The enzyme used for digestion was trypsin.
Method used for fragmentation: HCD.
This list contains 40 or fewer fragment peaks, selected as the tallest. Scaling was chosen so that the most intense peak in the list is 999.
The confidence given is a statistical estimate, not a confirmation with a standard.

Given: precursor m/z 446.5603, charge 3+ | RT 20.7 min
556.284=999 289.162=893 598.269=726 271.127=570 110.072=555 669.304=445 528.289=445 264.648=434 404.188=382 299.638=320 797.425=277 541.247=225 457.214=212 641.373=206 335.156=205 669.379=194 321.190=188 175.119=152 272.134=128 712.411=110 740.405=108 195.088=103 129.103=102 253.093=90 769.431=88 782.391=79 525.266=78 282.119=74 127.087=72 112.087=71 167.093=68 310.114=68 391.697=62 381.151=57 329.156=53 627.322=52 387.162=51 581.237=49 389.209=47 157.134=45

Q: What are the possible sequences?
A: GDRAGVLAGHDNR
Probability: 99%

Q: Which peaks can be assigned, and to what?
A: {"110.072": "imm(H)", "112.087": "imm(R-NH3)", "167.093": "int. GH-CO", "175.119": "y1", "195.088": "int. GH", "253.093": "int. HD", "271.127": "y4++", "272.134": "y2-NH3", "289.162": "y2", "299.638": "y5++", "310.114": "int. GHD", "329.156": "b3", "335.156": "y6++", "381.151": "int. AGHD", "387.162": "y3-NH3", "389.209": "y11+++", "391.697": "y7++", "404.188": "y3", "457.214": "b5", "528.289": "a6", "541.247": "y4", "556.284": "b6", "581.237": "y5-NH3", "598.269": "y5", "669.304": "y6", "712.411": "a8", "740.405": "b8", "769.431": "a9", "782.391": "y7", "797.425": "b9"}